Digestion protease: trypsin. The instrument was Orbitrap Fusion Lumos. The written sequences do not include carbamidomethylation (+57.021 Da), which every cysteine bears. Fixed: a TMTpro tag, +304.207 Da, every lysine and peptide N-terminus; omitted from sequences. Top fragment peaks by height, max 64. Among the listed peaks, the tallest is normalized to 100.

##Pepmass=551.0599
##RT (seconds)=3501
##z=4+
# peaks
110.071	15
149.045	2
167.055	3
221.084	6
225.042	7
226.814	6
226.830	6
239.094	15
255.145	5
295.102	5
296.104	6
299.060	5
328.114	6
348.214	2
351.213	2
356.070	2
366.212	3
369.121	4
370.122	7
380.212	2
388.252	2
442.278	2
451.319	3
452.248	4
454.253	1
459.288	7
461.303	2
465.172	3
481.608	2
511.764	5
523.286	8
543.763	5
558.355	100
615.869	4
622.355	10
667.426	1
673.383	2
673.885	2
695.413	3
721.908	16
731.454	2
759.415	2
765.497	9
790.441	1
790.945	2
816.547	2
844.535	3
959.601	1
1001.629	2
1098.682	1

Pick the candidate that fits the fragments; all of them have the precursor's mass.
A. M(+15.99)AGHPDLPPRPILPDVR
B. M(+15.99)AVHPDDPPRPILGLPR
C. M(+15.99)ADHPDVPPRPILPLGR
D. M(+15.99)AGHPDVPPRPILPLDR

B = M(+15.99)AVHPDDPPRPILGLPR.

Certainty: 99%
Identified fragments: {"H immonium": 110.071, "y(2)-17": 255.145, "internal PDD": 328.114, "internal PPR": 351.213, "b(4)^2": 380.212, "y(4)": 442.278, "b(1)": 452.248, "b(2)-64": 459.288, "y(8)^2": 461.303, "internal HPDD": 465.172, "y(13)^3": 481.608, "b(2)": 523.286, "b(7)^2": 543.763, "y(10)^2": 558.355, "y(11)^2": 615.869, "b(3)": 622.355, "y(12)^2": 673.383, "y(12)^2 M+1": 673.885, "b(4)-64": 695.413, "y(13)^2": 721.908, "b(4)": 759.415, "y(7)": 765.497, "y(14)^2": 790.441, "y(14)^2 M+1": 790.945, "y(9)-17": 1001.629, "y(10)-17": 1098.682}